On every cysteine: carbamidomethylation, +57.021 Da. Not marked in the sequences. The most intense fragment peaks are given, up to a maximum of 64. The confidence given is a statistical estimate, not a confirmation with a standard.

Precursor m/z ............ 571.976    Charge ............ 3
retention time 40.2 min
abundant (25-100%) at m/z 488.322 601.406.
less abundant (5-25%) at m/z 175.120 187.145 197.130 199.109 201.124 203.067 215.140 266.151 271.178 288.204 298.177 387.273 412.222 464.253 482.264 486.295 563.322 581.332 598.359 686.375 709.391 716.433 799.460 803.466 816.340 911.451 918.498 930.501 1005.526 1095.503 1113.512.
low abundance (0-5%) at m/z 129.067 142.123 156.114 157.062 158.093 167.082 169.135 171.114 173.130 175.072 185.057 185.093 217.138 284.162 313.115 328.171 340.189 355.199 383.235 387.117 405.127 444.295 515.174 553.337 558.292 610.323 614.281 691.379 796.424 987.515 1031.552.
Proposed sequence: VPTPSVQSDSDITVLR - 0.98
Mods: none
Molecular formula: C73H124N20O27
Calculated monoisotopic mass: 1712.8945 Da
Share of listed intensity explained: 83%
Source protein: N-acetylaspartylglutamate synthase A (RIMKLA, Q8IXN7)
Position in protein: 74-89
Observed mass: 1712.906 Da
Annotated peaks:
y1 175.12
y2 288.20
y3 387.27
y4 488.32
y5 601.41
y6 716.43
y7 803.47
y8 918.50
y9 1005.53
b2 197.13
b3 298.18
b5 482.26
b6 581.33
b7 709.39
b8 796.42
b9 911.45
b11 1113.51
y1-NH3 158.09
y2-NH3 271.18
y9-H2O 987.52
y10-H2O++ 558.29
b5-H2O 464.25
b6-H2O 563.32
b7-H2O 691.38
b11-H2O 1095.50
a2 169.14
a6 553.34
internal-PS-H2O 167.08
internal-PT-CO 171.11
internal-TV-CO 173.13
internal-SD-CO 175.07
internal-SD-H2O 185.06
internal-PS 185.09
internal-IT-CO 187.15
internal-PT 199.11
internal-TV 201.12
internal-SD 203.07
internal-IT 215.14
internal-PSV-H2O 266.15
internal-PSV 284.16
internal-SDSD 405.13
internal-PSVQ 412.22
internal-PTPSVQ 610.32
internal-PSVQSD 614.28

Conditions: The sample material stems from Homo sapiens. Proteins were cut into peptides with trypsin. The fragments were produced by HCD.